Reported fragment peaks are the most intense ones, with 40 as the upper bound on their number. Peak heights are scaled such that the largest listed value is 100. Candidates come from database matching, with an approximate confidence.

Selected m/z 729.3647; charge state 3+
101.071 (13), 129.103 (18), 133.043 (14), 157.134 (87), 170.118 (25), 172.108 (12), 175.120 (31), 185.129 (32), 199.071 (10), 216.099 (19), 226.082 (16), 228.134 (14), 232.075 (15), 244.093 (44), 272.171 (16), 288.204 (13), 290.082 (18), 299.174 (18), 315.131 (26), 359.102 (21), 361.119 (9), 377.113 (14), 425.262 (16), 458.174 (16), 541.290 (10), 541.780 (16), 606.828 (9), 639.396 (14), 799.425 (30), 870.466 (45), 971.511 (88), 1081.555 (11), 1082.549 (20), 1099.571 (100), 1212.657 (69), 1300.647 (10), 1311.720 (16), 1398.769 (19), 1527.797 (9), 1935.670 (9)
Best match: ALNEAC(+57.02)ESVIQTAC(+57.02)K(+86.04)HIR (90%)
Mods: carbamidomethylation on C6, carbamidomethylation on C14 and hydroxyisobutyrylation on K15 | Elemental formula: C90H152N28O31S2 | Backbone bonds with an ion: 14 of 17 | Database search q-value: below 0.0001 | Protein's organism: Mus musculus | Measured neutral mass: 2185.072 Da | Order not fixed by the main ion series: A1-L2, E4-C6
Annotated peaks: 175.12: y1, 288.20: y2, 425.26: y3, 639.40: y4, 799.43: y5, 870.47: y6, 971.51: y7, 1099.57: y8, 1212.66: y9, 606.83: y9 2+, 1311.72: y10, 1398.77: y11, 1527.80: y12, 185.13: b2, 299.17: b3, 1081.56: y8-H2O, 1082.55: y8-NH3, 541.29: y8-H2O 2+, 541.78: y8-NH3 2+, 157.13: a2, 216.10: internal NE-CO, 226.08: internal NE-H2O, 228.13: internal LN, 232.08: internal AC(+57.02), 244.09: internal NE, 290.08: internal C(+57.02)E, 315.13: internal NEA, 359.10: internal C(+57.02)ES-H2O, 361.12: internal EAC(+57.02), 377.11: internal C(+57.02)ES, 101.07: imm(Q), 133.04: imm(C(cam))

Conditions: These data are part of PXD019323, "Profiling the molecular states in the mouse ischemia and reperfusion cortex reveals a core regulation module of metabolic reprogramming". The sample analysed here came from Mus musculus. The protease here was trypsin. Recorded with HCD fragmentation (instrument: Q Exactive Plus).